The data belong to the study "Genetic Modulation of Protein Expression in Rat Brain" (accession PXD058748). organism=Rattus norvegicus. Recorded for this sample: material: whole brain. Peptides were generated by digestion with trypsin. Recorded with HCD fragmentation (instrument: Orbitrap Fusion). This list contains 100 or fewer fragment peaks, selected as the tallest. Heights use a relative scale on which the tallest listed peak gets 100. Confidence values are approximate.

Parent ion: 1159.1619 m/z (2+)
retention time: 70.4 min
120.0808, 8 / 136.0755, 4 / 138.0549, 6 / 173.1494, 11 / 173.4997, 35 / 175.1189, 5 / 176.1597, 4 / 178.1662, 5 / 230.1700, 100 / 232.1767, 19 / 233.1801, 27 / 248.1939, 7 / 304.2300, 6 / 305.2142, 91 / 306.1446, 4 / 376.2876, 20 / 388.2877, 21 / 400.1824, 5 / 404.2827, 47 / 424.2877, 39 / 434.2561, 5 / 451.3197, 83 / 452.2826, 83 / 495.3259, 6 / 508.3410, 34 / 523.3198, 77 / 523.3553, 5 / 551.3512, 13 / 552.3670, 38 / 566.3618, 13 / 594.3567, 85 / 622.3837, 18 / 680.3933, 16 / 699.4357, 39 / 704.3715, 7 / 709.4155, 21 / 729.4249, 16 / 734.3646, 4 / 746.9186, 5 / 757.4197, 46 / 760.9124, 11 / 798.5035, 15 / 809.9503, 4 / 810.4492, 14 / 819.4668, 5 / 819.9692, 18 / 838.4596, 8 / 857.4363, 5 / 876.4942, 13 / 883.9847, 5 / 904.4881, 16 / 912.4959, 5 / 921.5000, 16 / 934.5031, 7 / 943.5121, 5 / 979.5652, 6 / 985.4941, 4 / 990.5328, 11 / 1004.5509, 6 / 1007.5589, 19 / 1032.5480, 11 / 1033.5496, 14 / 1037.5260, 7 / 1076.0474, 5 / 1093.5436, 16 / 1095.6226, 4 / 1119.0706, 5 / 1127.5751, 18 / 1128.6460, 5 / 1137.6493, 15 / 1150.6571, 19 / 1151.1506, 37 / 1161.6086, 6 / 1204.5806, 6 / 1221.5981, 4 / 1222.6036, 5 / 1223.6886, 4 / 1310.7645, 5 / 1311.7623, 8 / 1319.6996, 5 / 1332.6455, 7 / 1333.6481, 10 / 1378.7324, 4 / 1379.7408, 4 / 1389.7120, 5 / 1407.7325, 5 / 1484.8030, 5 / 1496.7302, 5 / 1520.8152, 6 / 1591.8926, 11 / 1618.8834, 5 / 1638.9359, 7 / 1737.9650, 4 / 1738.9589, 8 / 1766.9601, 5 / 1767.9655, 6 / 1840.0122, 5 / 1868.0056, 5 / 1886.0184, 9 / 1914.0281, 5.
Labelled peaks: 305.2142 = whole tag, 451.3197 = y1, 404.2827 = b1, 699.4357 = y3, 552.3670 = y2, 1151.1506 = precursor-NH3++ 13C, 376.2876 = a1, 1150.6571 = precursor-NH3++, 1007.5589 = b6, 680.3933 = b3, 798.5035 = y4, 551.3512 = b2, 990.5328 = b6-NH3, 120.0808 = imm. F, 1311.7623 = y9 13C, 1767.9655 = y13 13C, 979.5652 = a6, 1389.7120 = b10-NH3, 883.9847 = y13++, 1766.9601 = y13, 1914.0281 = y14, 1319.6996 = b9, 1310.7645 = y9, 1618.8834 = b12, 523.3553 = a2, 400.1824 = int(PTNS), 819.4668 = y12++, 809.9503 = b12++
Sequence: [+304.2071]-VFEGNRPTNSIVFTK[+304.2071]
ID confidence: 0.99
Alternatives: none close
Mods: a TMTpro tag on the N-terminus and a TMTpro tag on K15
Chemical formula: C93[13C]14H171N23[15N]4O29
Calculated mass: 2316.3087 Da
Precursor mass error: +0.2 ppm
Cleavages seen: 9 of 14
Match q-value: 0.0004
From protein: Glucose-6-phosphate isomerase (Gpi, Q6P6V0)
Taxon: Rattus norvegicus
Measured neutral mass: 2316.309 Da
Order not shown by the fragments: G4-R6, P7-N9, S10-I11
Looks chimeric with: [+304.2071]-FAAYFQQGDM[+15.9949]ESNGK[+304.2071], 2+, precursor 1159.07. Ions: 508.3410 = y2, 523.3198 = b2, 594.3567 = b3, 622.3837 = y3, 709.4155 = y4, 757.4197 = b4, 838.4596 = y5, 904.4881 = b5, 985.4941 = y6, 1032.5480 = b6, 1332.6455 = b9